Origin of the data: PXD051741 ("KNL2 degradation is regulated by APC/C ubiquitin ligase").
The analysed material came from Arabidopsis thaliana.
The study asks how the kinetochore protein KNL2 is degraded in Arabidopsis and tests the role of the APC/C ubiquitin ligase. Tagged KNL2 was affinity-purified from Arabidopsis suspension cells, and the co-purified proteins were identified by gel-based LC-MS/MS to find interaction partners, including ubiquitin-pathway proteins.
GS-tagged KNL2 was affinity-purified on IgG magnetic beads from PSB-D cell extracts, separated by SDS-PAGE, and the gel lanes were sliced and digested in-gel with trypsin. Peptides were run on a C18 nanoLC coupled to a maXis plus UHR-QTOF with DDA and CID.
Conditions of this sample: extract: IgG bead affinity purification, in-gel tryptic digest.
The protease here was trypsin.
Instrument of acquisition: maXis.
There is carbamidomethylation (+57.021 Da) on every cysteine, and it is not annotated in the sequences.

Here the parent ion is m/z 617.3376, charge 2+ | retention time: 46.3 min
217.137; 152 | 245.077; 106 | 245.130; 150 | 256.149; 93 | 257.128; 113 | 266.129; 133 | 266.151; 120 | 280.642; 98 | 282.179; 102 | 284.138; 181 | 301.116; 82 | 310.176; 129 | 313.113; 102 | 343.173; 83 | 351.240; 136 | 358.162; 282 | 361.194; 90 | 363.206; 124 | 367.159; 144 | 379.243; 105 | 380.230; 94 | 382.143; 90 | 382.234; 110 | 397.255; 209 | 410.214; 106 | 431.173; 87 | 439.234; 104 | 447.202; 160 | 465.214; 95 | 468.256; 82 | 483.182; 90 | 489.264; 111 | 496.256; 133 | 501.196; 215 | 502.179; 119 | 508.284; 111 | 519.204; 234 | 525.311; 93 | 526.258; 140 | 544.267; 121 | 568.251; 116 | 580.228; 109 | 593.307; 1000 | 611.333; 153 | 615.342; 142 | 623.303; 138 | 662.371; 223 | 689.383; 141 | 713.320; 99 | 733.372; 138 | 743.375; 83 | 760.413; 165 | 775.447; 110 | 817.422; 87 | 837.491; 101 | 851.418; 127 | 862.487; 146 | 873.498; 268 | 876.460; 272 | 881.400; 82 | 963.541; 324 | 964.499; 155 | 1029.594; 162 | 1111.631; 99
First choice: MILPSVPWYK (almost certain, 99%)
Modified residues: none | Error: -1.7 ppm | Share of listed intensity explained: 19% | Neutral mass: 1232.661 Da | Residues whose order the peaks leave open: M1-I2, P4-V6, Y9-K10
Annotated peaks:
217.137; 152 (a2) | 245.077; 106 (unassigned) | 245.130; 150 (b2) | 256.149; 93 (unassigned) | 257.128; 113 (unassigned) | 266.129; 133 (unassigned) | 266.151; 120 (unassigned) | 280.642; 98 (unassigned) | 282.179; 102 (unassigned) | 284.138; 181 (unassigned) | 301.116; 82 (unassigned) | 310.176; 129 (y2) | 313.113; 102 (unassigned) | 343.173; 83 (unassigned) | 351.240; 136 (unassigned) | 358.162; 282 (unassigned) | 361.194; 90 (unassigned) | 363.206; 124 (unassigned) | 367.159; 144 (unassigned) | 379.243; 105 (unassigned) | 380.230; 94 (unassigned) | 382.143; 90 (unassigned) | 382.234; 110 (unassigned) | 397.255; 209 (unassigned) | 410.214; 106 (unassigned) | 431.173; 87 (unassigned) | 439.234; 104 (unassigned) | 447.202; 160 (unassigned) | 465.214; 95 (unassigned) | 468.256; 82 (unassigned) | 483.182; 90 (unassigned) | 489.264; 111 (unassigned) | 496.256; 133 (y3) | 501.196; 215 (unassigned) | 502.179; 119 (unassigned) | 508.284; 111 (unassigned) | 519.204; 234 (unassigned) | 525.311; 93 (unassigned) | 526.258; 140 (unassigned) | 544.267; 121 (unassigned) | 568.251; 116 (unassigned) | 580.228; 109 (unassigned) | 593.307; 1000 (y4) | 611.333; 153 (unassigned) | 615.342; 142 (unassigned) | 623.303; 138 (unassigned) | 662.371; 223 (unassigned) | 689.383; 141 (unassigned) | 713.320; 99 (unassigned) | 733.372; 138 (unassigned) | 743.375; 83 (unassigned) | 760.413; 165 (unassigned) | 775.447; 110 (unassigned) | 817.422; 87 (unassigned) | 837.491; 101 (unassigned) | 851.418; 127 (unassigned) | 862.487; 146 (unassigned) | 873.498; 268 (unassigned) | 876.460; 272 (y7) | 881.400; 82 (unassigned) | 963.541; 324 (unassigned) | 964.499; 155 (unassigned) | 1029.594; 162 (unassigned) | 1111.631; 99 (unassigned)